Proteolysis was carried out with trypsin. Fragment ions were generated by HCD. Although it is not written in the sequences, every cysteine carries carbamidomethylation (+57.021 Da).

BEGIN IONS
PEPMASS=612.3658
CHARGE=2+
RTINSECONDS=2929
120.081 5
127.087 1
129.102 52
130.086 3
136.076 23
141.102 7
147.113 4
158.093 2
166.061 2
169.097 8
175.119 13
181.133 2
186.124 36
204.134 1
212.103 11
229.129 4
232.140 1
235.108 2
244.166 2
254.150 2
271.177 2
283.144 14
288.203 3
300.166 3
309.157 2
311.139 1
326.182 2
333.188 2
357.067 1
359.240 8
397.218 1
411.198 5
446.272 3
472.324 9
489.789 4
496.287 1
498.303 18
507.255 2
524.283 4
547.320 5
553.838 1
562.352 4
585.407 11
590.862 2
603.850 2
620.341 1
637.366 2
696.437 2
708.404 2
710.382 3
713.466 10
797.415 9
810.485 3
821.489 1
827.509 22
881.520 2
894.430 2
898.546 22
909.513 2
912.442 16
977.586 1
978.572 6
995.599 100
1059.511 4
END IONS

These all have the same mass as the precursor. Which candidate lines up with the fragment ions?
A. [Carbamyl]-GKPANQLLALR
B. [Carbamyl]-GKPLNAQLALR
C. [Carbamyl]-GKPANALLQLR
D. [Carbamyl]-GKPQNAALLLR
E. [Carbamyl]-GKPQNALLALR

Which one? A, [Carbamyl]-GKPANQLLALR. b and y ions that find a matching peak: 14 for A, 10 for B, 11 for C, 9 for D and 11 for E.

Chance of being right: 99%
Matched peaks: 141.10 -> internal PA-CO; 158.09 -> y1-NH3; 169.10 -> internal PA; 175.12 -> y1; 212.10 -> b2-NH3; 229.13 -> b2; 271.18 -> y2-NH3; 288.20 -> y2; 309.16 -> b3-NH3; 326.18 -> b3; 359.24 -> y3; 397.22 -> b4; 411.20 -> internal PANQ; 472.32 -> y4; 489.79 -> y9-NH3++; 498.30 -> y9++; 524.28 -> internal PANQL; 553.84 -> y10-NH3++; 562.35 -> y10++; 585.41 -> y5; 603.85 -> parent-NH3++; 637.37 -> internal PANQLL; 696.44 -> y6-NH3; 713.47 -> y6; 810.49 -> y7-NH3; 827.51 -> y7; 881.52 -> y8-NH3; 898.55 -> y8; 978.57 -> y9-NH3; 995.60 -> y9